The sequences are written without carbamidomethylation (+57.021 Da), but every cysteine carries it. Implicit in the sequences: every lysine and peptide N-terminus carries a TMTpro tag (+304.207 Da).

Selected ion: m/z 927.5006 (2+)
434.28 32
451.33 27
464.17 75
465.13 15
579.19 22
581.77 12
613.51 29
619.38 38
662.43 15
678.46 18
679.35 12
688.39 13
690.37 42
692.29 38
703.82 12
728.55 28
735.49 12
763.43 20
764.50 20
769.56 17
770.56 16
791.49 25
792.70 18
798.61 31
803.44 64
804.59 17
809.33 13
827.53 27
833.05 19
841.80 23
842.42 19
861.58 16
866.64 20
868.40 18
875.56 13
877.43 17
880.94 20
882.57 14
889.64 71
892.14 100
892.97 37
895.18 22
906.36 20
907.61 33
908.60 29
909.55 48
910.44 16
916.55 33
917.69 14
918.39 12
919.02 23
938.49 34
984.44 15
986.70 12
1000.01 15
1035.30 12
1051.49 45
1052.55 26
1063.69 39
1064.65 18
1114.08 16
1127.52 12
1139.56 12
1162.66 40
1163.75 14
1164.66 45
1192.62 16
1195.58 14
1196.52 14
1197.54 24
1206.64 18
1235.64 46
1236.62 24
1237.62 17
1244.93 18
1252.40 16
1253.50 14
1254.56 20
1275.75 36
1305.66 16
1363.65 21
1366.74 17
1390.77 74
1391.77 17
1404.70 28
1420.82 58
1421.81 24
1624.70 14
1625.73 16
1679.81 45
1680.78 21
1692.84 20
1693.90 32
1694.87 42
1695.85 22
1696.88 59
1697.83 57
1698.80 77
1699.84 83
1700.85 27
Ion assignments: 464.17 (y4), 1390.77 (b10), 803.44 (b5), 1420.82 (y13), 1235.64 (y11), 1679.81 (b13), 1051.49 (y9), 1164.66 (y10), 690.37 (b4), 1162.66 (b8), 1063.69 (b7), 692.29 (y6), 619.38 (b3), 1275.75 (b9), 938.49 (y8), 916.55 (b6), 434.28 (b1), 1052.55 (y9 isotope), 791.49 (y7), 1421.81 (y13 isotope), 1236.62 (y11 isotope), 579.19 (y5), 1363.65 (y12), 1680.78 (b13 isotope), 1064.65 (b7 isotope), 804.59 (b5 isotope), 1391.77 (b10 isotope), 662.43 (a4), 465.13 (y4 isotope), 1163.75 (b8 isotope), 917.69 (b6 isotope), 918.39 (parent-H2O++)
Interpretation: EGQAIIFVIDSSDR (confidence 99%)
Modifications: only the fixed ones | Elemental formula: C75[13C]7H133N19[15N]2O27 | Calculated monoisotopic mass: 1852.9855 Da | Mass error: +0.6 ppm | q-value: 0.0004 | Species: Homo sapiens | Observed mass: 1852.987 Da | Stretches of unproven order: S11-D13

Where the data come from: The sample comes from Homo sapiens. The sample: material: retina (macular punch inferior to fovea); mixed in multiplex: post-mortem interval 12 h and 18 h, 7 donors; fraction: high pH fraction 22% acetonitrile. Enzymatic digestion was performed using trypsin. Instrument: Orbitrap Eclipse (fragmentation by CID). Expect fragment mass errors of up to 0.5 m/z.